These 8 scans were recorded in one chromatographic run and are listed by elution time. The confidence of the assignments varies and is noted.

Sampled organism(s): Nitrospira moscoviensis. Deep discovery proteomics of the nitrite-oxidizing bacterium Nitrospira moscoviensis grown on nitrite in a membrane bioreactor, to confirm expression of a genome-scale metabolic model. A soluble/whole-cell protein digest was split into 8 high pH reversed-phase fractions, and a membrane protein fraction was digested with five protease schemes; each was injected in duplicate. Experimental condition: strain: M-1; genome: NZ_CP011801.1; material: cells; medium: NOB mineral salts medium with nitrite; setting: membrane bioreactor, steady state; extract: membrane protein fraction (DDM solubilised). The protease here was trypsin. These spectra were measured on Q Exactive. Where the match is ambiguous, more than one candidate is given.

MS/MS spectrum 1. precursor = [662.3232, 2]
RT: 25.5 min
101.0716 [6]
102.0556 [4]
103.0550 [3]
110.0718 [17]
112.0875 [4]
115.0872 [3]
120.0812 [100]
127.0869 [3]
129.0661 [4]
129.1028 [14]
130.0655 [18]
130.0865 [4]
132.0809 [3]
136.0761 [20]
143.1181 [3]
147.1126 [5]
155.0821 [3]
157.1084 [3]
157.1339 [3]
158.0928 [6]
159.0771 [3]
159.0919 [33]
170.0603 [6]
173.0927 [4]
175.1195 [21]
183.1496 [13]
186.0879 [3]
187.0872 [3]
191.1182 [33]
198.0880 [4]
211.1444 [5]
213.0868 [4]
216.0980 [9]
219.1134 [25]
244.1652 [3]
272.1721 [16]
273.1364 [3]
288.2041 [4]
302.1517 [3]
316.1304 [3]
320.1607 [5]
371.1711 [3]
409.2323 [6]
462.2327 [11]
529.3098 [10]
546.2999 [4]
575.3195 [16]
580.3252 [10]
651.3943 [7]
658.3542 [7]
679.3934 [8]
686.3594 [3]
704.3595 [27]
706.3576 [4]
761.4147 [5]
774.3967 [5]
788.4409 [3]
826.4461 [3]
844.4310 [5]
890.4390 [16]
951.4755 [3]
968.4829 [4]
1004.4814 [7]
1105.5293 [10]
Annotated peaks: 175.1195 = y1; 462.2327 = y4; 575.3195 = y5; 704.3595 = y6; 890.4390 = y7; 1004.4814 = y8; 1105.5293 = y9; 219.1134 = b2; 320.1607 = b3; 157.1084 = y1-H2O; 158.0928 = y1-NH3; 302.1517 = b3-H2O; 191.1182 = a2; 155.0821 = internal AT-H2O; 173.0927 = internal AT; 198.0880 = internal TN-H2O; 216.0980 = internal TN; 316.1304 = internal WE; 102.0556 = imm. E; 112.0875 = imm. R-NH3; 120.0812 = imm. F; 159.0919 = imm. W
Peptide: FATNWELS[Formyl]TAR [0.50]; alternatively FATNWELST[Formyl]AR [0.40]
Measured neutral mass: 1322.632 Da

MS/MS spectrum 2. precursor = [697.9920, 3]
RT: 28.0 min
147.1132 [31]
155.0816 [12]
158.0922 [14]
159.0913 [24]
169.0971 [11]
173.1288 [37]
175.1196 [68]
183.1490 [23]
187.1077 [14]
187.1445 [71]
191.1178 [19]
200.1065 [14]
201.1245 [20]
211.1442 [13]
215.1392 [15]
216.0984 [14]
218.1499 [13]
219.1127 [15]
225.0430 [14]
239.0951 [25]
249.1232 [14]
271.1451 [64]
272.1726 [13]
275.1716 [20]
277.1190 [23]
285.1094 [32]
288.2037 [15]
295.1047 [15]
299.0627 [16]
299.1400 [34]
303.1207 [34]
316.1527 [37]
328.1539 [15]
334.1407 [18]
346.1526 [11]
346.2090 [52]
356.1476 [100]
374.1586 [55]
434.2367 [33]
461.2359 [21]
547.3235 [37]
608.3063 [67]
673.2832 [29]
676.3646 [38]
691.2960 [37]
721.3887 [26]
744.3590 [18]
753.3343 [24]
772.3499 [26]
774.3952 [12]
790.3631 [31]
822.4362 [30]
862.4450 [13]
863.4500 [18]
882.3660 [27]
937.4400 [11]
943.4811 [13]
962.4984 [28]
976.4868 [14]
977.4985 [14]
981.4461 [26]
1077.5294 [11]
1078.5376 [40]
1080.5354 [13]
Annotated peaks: 147.1132 = y1; 218.1499 = y2; 275.1716 = y3; 346.2090 = y4; 461.2359 = y5; 608.3063 = y6; 721.3887 = y7; 822.4362 = y8; 303.1207 = b2; 374.1586 = b3; 691.2960 = b6; 346.1526 = b6++; 790.3631 = b7; 937.4400 = b8; 201.1245 = y2-NH3; 962.4984 = y10-CH4SO; 285.1094 = b2-H2O; 356.1476 = b3-H2O; 673.2832 = b6-H2O; 772.3499 = b7-H2O; 334.1407 = internal FEG
Peptide: [Formyl]-HHAPYGVFEGM[Oxidation]TIFDAGAK [0.85]
Elemental formula: C95H134N24O28S
Backbone bonds with an ion: 13 of 18
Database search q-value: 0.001
Measured neutral mass: 2090.954 Da

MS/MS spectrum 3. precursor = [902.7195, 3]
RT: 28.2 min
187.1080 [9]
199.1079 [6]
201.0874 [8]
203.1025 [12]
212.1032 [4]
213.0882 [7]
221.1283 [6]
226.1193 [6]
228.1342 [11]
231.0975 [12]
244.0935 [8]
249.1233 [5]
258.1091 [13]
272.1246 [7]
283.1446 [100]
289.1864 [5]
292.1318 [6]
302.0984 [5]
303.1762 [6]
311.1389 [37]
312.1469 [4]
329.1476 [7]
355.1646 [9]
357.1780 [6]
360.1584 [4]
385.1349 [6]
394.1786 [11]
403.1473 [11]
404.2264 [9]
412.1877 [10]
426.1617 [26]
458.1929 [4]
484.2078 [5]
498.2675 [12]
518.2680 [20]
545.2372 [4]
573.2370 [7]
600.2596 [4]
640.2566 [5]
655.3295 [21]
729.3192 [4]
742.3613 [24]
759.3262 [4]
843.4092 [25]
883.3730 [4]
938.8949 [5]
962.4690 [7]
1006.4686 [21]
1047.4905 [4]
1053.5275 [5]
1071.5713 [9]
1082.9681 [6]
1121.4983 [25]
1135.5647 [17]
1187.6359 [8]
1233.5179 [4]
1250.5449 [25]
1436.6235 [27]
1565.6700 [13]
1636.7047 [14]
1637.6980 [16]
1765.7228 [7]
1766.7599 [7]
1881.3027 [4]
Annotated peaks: 303.1762 = y2; 404.2264 = y3; 518.2680 = y4; 655.3295 = y5; 742.3613 = y6; 843.4092 = y7; 1006.4686 = y8; 1121.4983 = y9; 1250.5449 = y10; 1436.6235 = y11; 1565.6700 = y12; 1636.7047 = y13; 883.3730 = y14++; 1082.9681 = y18++; 311.1389 = b2; 412.1877 = b3; 1233.5179 = y10-NH3; 938.8949 = y15-NH3++; 394.1786 = b3-H2O; 283.1446 = a2; 201.0874 = internal EA; 203.1025 = internal TE-CO; 213.0882 = internal TE-H2O; 221.1283 = internal FT-CO; 228.1342 = internal VQ; 231.0975 = internal TE; 249.1233 = internal FT; 258.1091 = internal QE; 272.1246 = internal GDV; 302.0984 = internal EGD; 329.1476 = internal QEA; 357.1780 = internal VQE; 403.1473 = internal TEGD; 458.1929 = internal QEAE; 1637.6980 = y13 13C
Peptide: YFTEGDVQEAEWEDYTSHNTQR picked at isotope +1 [0.99]
Elemental formula: C117H161N31O44
Backbone bonds with an ion: 16 of 21
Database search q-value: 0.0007
Measured neutral mass: 2705.137 Da (M+1 peak)

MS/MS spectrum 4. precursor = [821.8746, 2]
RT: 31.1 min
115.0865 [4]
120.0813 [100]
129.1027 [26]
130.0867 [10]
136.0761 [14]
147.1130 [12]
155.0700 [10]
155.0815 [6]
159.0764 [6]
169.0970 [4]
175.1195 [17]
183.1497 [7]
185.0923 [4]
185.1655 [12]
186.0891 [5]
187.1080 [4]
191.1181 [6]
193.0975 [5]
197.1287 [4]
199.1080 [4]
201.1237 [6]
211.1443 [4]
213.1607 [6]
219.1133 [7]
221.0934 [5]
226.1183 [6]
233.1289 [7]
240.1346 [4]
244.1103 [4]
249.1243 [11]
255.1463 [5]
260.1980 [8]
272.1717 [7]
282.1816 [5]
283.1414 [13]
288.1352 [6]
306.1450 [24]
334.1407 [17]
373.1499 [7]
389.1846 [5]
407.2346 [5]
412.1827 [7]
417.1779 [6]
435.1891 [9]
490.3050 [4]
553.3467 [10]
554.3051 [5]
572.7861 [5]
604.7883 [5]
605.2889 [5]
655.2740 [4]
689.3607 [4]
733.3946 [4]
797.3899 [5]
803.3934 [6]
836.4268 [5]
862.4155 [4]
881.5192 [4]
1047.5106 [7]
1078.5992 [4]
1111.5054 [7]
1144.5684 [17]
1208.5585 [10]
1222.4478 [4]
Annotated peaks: 147.1130 = y1; 260.1980 = y2; 407.2346 = y3; 554.3051 = y4; 797.3899 = y6; 1111.5054 = y9; 1208.5585 = y10; 604.7883 = y10++; 159.0764 = b2; 306.1450 = b3; 435.1891 = b4; 129.1027 = y1-H2O; 130.0867 = y1-NH3; 490.3050 = y4-CH4SO; 733.3946 = y6-CH4SO; 1047.5106 = y9-CH4SO; 1144.5684 = y10-CH4SO; 572.7861 = y10-CH4SO++; 288.1352 = b3-H2O; 417.1779 = b4-H2O; 283.1414 = internal PGQ; 334.1407 = internal GFT[Formyl]; 412.1827 = internal T[Formyl]PGQ; 655.2740 = internal PGQENE; 120.0813 = imm. F; 605.2889 = y10++ 13C
Peptide: TGFT[Formyl]PGQENEFM[Oxidation]IK [0.45]; alternatively [Formyl]-TGFTPGQENEFM[Oxidation]IK [0.40]
Measured neutral mass: 1641.735 Da

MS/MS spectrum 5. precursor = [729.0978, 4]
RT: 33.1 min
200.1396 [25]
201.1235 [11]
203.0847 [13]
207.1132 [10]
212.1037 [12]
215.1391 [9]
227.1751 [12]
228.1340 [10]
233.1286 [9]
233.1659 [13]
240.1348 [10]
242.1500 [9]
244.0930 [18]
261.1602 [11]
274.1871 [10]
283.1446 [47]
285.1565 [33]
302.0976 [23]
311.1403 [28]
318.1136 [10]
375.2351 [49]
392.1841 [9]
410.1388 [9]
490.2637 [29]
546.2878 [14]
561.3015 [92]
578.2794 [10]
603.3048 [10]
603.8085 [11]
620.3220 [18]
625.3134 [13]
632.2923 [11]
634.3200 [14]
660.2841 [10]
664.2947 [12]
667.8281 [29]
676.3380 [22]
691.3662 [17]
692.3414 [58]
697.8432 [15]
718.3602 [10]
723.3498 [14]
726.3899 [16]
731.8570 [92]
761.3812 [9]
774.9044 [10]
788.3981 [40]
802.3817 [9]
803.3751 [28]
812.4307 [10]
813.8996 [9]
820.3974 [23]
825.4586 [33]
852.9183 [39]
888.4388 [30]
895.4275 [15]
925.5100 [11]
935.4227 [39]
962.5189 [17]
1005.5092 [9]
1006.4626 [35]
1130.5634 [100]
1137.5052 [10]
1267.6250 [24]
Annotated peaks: 274.1871 = y2; 375.2351 = y3; 490.2637 = y4; 561.3015 = y5; 692.3414 = y6; 820.3974 = y7; 935.4227 = y8; 1006.4626 = y9; 1137.5052 = y10; 726.3899 = b7; 825.4586 = b8; 962.5189 = b9; 546.2878 = b10++; 603.3048 = b11++; 667.8281 = b12++; 731.8570 = b13++; 788.3981 = b14++; 852.9183 = b15++; 888.4388 = b16++; 802.3817 = y7-H2O; 803.3751 = y7-NH3; 660.2841 = y12-H2O++; 723.3498 = b13-NH3++; 201.1235 = internal TV; 203.0847 = internal AM; 242.1500 = internal QI; 244.0930 = internal EN; 318.1136 = internal MAD; 603.8085 = b11++ 13C
Peptide: ANRIEAAVHENEQIEAMADQMADTVR picked at isotope +1 [0.99]
Elemental formula: C118H194N38O44S2
Backbone bonds with an ion: 18 of 25
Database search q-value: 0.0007
Measured neutral mass: 2912.362 Da (M+1 peak)

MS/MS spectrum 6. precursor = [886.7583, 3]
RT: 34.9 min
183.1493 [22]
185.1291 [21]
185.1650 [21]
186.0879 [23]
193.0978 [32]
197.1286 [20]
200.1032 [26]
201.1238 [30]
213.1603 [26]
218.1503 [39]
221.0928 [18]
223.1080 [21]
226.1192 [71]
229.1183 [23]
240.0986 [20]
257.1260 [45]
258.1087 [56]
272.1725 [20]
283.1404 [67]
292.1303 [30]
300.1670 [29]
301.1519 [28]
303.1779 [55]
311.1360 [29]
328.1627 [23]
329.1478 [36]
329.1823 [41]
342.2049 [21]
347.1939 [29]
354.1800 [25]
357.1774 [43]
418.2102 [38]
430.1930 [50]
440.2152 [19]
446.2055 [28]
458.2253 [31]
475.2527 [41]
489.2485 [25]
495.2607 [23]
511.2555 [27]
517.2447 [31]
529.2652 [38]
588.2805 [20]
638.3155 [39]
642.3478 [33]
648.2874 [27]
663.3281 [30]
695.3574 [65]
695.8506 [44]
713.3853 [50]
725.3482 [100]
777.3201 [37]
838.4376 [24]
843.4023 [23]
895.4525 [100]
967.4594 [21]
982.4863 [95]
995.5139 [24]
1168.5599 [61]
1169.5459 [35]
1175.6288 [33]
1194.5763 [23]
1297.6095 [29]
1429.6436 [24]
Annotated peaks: 218.1503 = y2; 347.1939 = y3; 475.2527 = y4; 638.3155 = y5; 725.3482 = y6; 838.4376 = y7; 895.4525 = y8; 982.4863 = y9; 1168.5599 = y10; 1297.6095 = y11; 301.1519 = b3; 430.1930 = b4; 529.2652 = b5; 642.3478 = b6; 713.3853 = b7; 995.5139 = b10; 201.1238 = y2-NH3; 329.1823 = y3-H2O; 458.2253 = y4-NH3; 283.1404 = b3-H2O; 511.2555 = b5-H2O; 185.1291 = internal LA; 185.1650 = internal VL-CO; 186.0879 = internal QG; 193.0978 = internal GY-CO; 200.1032 = internal AQ; 213.1603 = internal VL; 221.0928 = internal GY; 226.1192 = internal PQ; 229.1183 = internal EV; 240.0986 = internal QE-H2O; 258.1087 = internal QE; 292.1303 = internal YQ; 311.1360 = internal AQE-H2O; 329.1478 = internal AQE; 342.2049 = internal EVL; 354.1800 = internal APQG; 357.1774 = internal QEV; 446.2055 = internal PQGY; 517.2447 = internal PQGYA; 648.2874 = internal PQGYAM
Peptide: TAQEVLAPQGYAMEWSGISYQEAK picked at isotope +1 [0.98]
Elemental formula: C118H177N29O39S
Backbone bonds with an ion: 16 of 23
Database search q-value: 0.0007
Measured neutral mass: 2657.253 Da (M+1 peak)

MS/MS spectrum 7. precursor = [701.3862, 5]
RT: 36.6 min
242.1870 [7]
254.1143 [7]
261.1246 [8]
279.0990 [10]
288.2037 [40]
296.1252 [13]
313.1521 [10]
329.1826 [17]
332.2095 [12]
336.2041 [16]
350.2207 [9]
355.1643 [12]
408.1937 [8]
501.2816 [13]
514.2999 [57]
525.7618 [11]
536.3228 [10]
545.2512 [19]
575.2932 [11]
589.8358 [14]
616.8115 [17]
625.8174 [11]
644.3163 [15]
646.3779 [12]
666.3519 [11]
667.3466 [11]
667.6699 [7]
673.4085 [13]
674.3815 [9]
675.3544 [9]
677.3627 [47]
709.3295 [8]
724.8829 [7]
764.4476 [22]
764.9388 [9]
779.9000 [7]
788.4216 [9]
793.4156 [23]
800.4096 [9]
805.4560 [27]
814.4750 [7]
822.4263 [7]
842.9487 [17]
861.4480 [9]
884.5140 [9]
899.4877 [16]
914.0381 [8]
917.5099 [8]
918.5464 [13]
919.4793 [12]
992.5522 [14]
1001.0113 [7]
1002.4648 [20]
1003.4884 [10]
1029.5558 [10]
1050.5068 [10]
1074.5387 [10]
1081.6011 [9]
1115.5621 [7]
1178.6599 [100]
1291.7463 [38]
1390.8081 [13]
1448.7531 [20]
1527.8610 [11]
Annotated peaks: 288.2037 = y2; 514.2999 = y4; 677.3627 = y5; 805.4560 = y6; 918.5464 = y7; 1081.6011 = y8; 1178.6599 = y9; 589.8358 = y9++; 1291.7463 = y10; 646.3779 = y10++; 1390.8081 = y11; 1527.8610 = y12; 764.4476 = y12++; 914.0381 = y15++; 992.5522 = y26+++; 329.1826 = b3; 788.4216 = y6-NH3; 779.9000 = b15-H2O++; 242.1870 = internal LK; 261.1246 = internal PY; 313.1521 = internal NPT; 336.2041 = internal VVH; 350.2207 = internal HVL
Peptide: TINPTPGGPDREPLMVTVVHVLPYLKYPELR picked at isotope +1 [0.90]
Elemental formula: C161H257N41O44S
Backbone bonds with an ion: 13 of 30
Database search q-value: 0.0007
Measured neutral mass: 3501.895 Da (M+1 peak)

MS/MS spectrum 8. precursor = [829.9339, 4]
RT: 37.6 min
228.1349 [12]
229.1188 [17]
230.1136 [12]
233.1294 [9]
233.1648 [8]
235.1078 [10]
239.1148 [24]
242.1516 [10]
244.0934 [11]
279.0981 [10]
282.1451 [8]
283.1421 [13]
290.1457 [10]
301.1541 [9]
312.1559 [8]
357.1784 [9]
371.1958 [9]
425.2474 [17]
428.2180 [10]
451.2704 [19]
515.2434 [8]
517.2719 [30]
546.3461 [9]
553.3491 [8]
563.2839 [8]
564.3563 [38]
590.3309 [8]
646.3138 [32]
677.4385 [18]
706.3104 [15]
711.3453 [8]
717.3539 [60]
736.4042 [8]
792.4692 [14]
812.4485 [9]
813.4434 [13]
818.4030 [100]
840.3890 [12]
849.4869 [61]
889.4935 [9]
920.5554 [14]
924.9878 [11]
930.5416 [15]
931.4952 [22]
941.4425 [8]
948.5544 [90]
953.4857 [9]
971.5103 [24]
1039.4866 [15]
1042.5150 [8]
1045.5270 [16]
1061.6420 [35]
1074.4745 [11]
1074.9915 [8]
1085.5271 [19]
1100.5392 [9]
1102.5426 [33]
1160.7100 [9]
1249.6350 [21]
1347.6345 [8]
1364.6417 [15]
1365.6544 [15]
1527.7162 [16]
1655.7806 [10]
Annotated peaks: 290.1457 = y2; 517.2719 = y4; 646.3138 = y5; 717.3539 = y6; 818.4030 = y7; 931.4952 = y8; 1045.5270 = y9; 1102.5426 = y10; 1249.6350 = y11; 1364.6417 = y12; 1527.7162 = y13; 1655.7806 = y15; 239.1148 = b2; 451.2704 = b4; 564.3563 = b5; 677.4385 = b6; 792.4692 = b7; 849.4869 = b8; 425.2474 = b8++; 948.5544 = b9; 1061.6420 = b10; 1160.7100 = b11; 1085.5271 = y10-NH3; 1347.6345 = y12-NH3; 546.3461 = b5-H2O; 930.5416 = b9-H2O; 920.5554 = a9; 228.1349 = internal NL; 229.1188 = internal ID; 230.1136 = internal TGA; 235.1078 = internal AY; 244.0934 = internal EN; 279.0981 = internal YD; 283.1421 = internal VNS-H2O; 301.1541 = internal VNS; 357.1784 = internal ENI; 428.2180 = internal AENI; 1365.6544 = y12 13C
Peptide: HTLVLIDGVIVNSPTTGAYDFGNLTAENIDR picked at isotope +1 [0.95]
Elemental formula: C146H231N39O49
Backbone bonds with an ion: 21 of 30
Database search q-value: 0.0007
Measured neutral mass: 3315.706 Da (M+1 peak)